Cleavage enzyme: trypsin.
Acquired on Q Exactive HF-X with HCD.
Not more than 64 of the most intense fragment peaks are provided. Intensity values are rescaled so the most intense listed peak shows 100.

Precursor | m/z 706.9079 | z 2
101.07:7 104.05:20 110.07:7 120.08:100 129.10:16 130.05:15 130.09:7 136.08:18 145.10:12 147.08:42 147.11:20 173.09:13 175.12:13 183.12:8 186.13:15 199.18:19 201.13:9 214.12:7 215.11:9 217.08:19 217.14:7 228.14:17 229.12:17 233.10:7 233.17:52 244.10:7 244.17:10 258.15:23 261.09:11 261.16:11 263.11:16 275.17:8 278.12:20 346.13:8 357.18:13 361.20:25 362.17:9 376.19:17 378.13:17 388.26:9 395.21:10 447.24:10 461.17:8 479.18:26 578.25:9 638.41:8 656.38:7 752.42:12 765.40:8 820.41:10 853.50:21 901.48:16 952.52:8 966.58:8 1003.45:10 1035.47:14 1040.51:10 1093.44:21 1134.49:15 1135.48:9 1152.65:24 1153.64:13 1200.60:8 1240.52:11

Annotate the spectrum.
- y1, 147.11
- y2, 275.17
- y3, 388.26
- y5, 638.41
- y7, 853.50
- y8, 966.58
- y10, 1152.65
- b2, 261.16
- b3, 376.19
- y1-H2O, 129.10
- y1-NH3, 130.09
- y2-NH3, 258.15
- a2, 233.17
- imm(Q), 101.07
- imm(H), 110.07
- imm(F), 120.08

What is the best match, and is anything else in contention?
FIDALSQHIIQK
Probability: 99%

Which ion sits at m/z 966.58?
m/z 966.58 is assigned as y8, that is, the last 8 residues (LSQHIIQK), charge 1+.